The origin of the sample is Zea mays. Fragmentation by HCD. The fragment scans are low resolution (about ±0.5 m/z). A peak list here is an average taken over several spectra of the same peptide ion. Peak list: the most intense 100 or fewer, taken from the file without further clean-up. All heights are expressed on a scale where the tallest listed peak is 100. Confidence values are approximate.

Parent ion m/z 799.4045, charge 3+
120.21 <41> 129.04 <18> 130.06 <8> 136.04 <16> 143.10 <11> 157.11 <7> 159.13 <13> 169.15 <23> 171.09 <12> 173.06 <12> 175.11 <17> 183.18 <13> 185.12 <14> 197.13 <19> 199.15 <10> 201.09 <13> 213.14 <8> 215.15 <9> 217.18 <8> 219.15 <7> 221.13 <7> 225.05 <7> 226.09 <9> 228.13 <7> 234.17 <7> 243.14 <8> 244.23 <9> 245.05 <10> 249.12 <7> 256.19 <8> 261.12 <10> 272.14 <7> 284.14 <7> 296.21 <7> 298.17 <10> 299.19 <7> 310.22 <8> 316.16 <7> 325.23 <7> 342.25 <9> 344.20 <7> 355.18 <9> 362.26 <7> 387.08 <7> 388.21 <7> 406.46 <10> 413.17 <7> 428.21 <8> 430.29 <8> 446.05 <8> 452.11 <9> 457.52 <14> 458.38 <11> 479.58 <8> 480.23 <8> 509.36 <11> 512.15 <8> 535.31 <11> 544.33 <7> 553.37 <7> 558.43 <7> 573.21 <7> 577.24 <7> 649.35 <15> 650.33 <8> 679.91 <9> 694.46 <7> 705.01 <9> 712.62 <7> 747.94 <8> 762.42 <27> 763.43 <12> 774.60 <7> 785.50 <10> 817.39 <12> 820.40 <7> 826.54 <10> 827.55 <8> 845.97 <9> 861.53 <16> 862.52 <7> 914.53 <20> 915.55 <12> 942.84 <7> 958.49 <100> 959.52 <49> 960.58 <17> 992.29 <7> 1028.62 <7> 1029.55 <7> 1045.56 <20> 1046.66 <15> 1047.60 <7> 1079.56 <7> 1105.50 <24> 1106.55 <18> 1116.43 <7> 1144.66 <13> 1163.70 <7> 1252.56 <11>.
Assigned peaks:
175.11,y(1) +R
535.31,y(4) +EAC[+57.0215]
649.35,y(5) +N
325.23,y(5)^2+
762.42,y(6) +I
861.53,y(7) +V
958.49,y(8) +P
1105.50,y(9) +F
553.37,y(9)^2+
1252.56,y(10) +F
201.09,b(2) +LS
785.50,b(7)
914.53,b(8) +E
1045.56,b(9) +M
1144.66,b(10) +V
157.11,y(1)-H2O
183.18,b(2)-H2O
1028.62,b(9)-NH3
430.29,a(4)
120.21,F immonium
650.33,y(5) isotope
763.43,y(6) isotope
862.52,y(7) isotope
915.55,b(8) isotope
959.52,y(8) isotope
1046.66,b(9) isotope
1106.55,y(9) isotope
Suggested sequence: LSEKDIVEMVFFPVINEAC[+57.0215]R
Chance of being right: 99%
Modified residues: carbamidomethylation on C19 | Chemical formula: C107H170N26O32S2 | Monoisotopic mass: 2395.1916 Da | Explained intensity: 43% | Bond coverage: 12 of 19 | Order taken from the database: L1-S2, E3-V7, E17-C19